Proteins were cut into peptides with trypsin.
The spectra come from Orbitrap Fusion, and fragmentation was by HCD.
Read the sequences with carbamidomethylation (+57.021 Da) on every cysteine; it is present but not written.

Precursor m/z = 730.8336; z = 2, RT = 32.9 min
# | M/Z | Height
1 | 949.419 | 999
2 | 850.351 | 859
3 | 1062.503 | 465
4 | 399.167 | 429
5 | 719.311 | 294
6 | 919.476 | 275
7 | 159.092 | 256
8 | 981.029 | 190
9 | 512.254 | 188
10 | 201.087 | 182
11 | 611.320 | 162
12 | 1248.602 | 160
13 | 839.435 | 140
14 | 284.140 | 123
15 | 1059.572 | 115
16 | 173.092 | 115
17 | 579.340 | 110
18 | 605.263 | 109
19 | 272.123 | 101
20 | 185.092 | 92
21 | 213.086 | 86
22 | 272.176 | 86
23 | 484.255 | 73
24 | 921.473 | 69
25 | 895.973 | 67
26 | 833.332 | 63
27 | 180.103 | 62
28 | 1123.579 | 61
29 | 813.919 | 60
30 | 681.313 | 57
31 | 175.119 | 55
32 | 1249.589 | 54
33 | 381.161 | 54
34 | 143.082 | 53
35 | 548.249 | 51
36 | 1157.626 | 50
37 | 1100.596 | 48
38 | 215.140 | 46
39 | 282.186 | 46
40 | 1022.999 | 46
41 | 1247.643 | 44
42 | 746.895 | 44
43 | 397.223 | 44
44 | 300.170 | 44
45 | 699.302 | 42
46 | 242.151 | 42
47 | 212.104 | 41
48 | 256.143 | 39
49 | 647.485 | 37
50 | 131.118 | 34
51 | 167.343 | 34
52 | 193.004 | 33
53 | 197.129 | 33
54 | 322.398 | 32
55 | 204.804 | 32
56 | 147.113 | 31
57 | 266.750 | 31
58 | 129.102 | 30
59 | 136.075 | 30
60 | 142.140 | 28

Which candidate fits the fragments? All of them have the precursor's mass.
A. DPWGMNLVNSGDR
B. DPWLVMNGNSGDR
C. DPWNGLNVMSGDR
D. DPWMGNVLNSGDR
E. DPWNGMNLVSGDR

The peptide is DPWLVMNGNSGDR (B). How many b and y ions match? 6 for A, 12 for B, 5 for C, 6 for D and 5 for E.

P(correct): 99%
Peak labels: 159.092 -> imm(W), 175.119 -> y1, 185.092 -> a2, 213.086 -> b2, 256.143 -> int. PW-28, 272.176 -> int. WL-28, 284.140 -> int. PW, 300.170 -> int. WL, 381.161 -> b3-18, 397.223 -> int. PWL, 399.167 -> b3, 484.255 -> a4, 512.254 -> b4, 548.249 -> y5, 605.263 -> y6, 611.320 -> b5, 719.311 -> y7, 833.332 -> y8-17, 850.351 -> y8, 949.419 -> y9, 1062.503 -> y10, 1248.602 -> y11